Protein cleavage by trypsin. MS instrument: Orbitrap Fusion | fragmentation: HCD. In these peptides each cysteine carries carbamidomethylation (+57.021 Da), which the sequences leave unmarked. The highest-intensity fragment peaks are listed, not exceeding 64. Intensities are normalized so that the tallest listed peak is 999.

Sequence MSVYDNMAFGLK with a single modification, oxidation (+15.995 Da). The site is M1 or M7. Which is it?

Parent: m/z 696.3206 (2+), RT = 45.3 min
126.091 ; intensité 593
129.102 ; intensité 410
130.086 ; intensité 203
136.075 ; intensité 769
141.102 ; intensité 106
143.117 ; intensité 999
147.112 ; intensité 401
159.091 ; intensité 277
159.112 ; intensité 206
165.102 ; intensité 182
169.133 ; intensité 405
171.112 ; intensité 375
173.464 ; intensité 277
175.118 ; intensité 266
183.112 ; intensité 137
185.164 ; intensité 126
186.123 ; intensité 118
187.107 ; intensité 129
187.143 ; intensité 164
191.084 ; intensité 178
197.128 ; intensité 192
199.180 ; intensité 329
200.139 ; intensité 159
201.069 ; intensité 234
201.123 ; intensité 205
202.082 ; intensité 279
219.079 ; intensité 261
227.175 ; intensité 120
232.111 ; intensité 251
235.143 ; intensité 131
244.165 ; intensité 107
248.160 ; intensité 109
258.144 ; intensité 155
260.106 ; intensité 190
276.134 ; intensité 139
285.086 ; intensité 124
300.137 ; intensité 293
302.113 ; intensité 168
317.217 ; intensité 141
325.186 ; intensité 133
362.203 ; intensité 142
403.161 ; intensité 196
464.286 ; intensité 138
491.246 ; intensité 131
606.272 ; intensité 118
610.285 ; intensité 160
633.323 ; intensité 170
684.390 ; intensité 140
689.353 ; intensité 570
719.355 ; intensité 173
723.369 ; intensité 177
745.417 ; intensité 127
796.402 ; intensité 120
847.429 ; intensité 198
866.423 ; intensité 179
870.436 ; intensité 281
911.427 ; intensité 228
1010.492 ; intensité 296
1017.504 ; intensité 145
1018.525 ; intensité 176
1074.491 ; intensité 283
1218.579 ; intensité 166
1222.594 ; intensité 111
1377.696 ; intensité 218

With the modification at M7, the peptide reads MSVYDNM[+15.9949]AFGLK. Evidence: b2 at 219.079, y8 at 911.427 and y9 at 1074.491. Fits M7. Does not fit M1.

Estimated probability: 99%
Fragment ions: 129.10 y1-H2O, 130.09 y1-NH3, 136.08 imm(Y), 147.11 y1, 191.08 a2, 201.07 b2-H2O, 219.08 b2, 276.13 int(AFG), 300.14 b3-H2O, 317.22 y3, 464.29 y4, 796.40 y7, 847.43 y8-CH4SO, 911.43 y8, 1010.49 y9-CH4SO, 1074.49 y9